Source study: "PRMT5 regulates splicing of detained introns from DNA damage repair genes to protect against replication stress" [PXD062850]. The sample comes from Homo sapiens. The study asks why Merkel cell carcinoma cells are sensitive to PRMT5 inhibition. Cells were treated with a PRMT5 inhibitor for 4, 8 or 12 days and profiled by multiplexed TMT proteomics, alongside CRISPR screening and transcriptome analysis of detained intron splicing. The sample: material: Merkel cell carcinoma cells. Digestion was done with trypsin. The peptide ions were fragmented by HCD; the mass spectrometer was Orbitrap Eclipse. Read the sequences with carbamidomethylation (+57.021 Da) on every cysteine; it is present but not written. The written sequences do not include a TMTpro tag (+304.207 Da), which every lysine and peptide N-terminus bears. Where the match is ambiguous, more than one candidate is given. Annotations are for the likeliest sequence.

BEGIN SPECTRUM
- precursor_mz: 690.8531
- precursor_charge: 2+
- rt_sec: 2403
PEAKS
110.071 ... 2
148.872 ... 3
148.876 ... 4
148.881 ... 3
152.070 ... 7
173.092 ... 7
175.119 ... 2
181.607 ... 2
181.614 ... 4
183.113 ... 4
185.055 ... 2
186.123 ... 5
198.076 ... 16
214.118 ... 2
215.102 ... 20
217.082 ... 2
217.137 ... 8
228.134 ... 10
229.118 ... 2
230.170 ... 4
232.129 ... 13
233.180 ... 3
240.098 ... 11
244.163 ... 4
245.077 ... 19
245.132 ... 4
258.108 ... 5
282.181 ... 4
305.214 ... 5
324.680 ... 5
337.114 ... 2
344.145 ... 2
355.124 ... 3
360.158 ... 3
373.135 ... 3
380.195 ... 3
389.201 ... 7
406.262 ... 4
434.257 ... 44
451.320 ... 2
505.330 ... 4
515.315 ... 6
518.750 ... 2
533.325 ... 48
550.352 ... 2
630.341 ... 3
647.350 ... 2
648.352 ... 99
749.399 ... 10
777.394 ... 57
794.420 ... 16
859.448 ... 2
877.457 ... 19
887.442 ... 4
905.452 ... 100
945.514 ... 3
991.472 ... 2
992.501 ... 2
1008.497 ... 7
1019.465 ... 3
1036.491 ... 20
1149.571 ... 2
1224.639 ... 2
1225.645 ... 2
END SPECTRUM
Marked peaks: 232.129 -> y2, 434.257 -> b1, 533.325 -> b2, 648.352 -> b3, 777.394 -> b4, 905.452 -> b5, 1036.491 -> b6, 1149.571 -> b7, 214.118 -> y2-H2O, 215.102 -> y2-NH3, 515.315 -> b2-H2O, 630.341 -> b3-H2O, 887.442 -> b5-H2O, 1019.465 -> b6-NH3, 406.262 -> a1, 505.330 -> a2, 749.399 -> a4, 877.457 -> a5, 1008.497 -> a6, 217.082 -> internal-DE-CO, 217.137 -> internal-ML-CO, 228.134 -> internal-LN, 240.098 -> internal-EQ-H2O, 245.077 -> internal-DE, 245.132 -> internal-ML, 258.108 -> internal-EQ, 344.145 -> internal-VDE, 355.124 -> internal-DEQ-H2O, 373.135 -> internal-DEQ, 305.214 -> tag ion
Sequence: EVDEQMLNV
Confidence: 99%
Mods: only the fixed ones | Molecular formula: C52[13C]7H98N12[15N]2O21S | Mass error: -0.8 ppm | Neutral mass: 1379.692 Da | Termini: one end was not made by the enzyme | Residues the ladder does not order: N8-V9